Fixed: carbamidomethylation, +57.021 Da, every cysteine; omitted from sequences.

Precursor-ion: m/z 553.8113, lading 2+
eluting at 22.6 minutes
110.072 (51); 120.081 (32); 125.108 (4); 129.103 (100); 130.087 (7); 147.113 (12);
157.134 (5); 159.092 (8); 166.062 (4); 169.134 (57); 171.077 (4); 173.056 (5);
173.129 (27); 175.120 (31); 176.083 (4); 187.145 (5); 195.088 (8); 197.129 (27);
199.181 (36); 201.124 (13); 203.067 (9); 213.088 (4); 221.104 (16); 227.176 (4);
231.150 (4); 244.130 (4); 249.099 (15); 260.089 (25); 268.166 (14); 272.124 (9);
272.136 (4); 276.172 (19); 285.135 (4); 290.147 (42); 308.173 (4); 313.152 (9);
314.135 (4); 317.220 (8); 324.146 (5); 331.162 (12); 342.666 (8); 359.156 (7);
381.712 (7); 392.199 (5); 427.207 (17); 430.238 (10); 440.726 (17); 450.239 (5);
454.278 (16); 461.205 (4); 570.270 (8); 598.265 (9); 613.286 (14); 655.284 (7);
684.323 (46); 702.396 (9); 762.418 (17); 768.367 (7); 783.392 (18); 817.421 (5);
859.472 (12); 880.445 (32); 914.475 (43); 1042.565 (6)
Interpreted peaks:
m/z 110.072: Imm-H
m/z 684.323: y5
m/z 290.147: y2
m/z 199.181: a2
m/z 880.445: y7
m/z 175.120: y1
m/z 783.392: y6
m/z 440.726: y7(2+)
m/z 427.207: y3
m/z 268.166: int. PVA
m/z 613.286: y4
m/z 159.092: Imm-W
m/z 342.666: y5(2+)
m/z 392.199: y6(2+)
m/z 227.176: b2
m/z 272.136: y2-18
Match: ILPVAWHN(deam)R 99%
Elemental formula: C52H79N15O12; Calculated mass: 1105.6033 Da; Matched intensity: 35%; Bond coverage: 7 of 8; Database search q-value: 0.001; From protein: Lactadherin (MFGE8, Q08431); Species: Homo sapiens; Order taken from the database: none

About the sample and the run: The sample was prepared from Homo sapiens. Sample conditions: material: articular cartilage; extract: deep zone. The protease here was trypsin. Mass spectrometer: Q Exactive.